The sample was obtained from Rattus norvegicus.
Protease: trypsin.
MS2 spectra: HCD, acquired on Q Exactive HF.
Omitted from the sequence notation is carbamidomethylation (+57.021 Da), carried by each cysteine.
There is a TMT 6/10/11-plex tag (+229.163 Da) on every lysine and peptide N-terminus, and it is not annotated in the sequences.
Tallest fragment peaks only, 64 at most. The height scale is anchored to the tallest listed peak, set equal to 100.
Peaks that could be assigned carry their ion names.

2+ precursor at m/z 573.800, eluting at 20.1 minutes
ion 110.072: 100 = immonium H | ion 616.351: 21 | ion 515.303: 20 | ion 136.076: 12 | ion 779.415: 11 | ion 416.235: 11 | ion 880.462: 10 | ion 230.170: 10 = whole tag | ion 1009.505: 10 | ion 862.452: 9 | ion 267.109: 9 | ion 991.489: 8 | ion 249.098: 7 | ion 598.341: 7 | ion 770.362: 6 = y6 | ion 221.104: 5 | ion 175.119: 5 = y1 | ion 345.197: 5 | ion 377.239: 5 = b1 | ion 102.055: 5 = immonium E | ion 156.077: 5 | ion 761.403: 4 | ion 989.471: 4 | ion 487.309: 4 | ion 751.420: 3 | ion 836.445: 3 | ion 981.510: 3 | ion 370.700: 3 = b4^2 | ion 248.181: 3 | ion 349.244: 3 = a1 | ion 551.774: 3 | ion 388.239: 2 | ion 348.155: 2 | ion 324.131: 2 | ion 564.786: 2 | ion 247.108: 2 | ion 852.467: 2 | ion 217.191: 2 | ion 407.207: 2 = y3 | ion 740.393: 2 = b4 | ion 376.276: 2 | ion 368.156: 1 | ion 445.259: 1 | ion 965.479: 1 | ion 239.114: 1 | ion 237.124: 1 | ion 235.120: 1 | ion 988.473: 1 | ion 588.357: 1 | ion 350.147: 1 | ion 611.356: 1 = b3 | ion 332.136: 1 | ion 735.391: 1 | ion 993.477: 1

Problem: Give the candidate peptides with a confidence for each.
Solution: FPHEMTR
Confidence: 0.90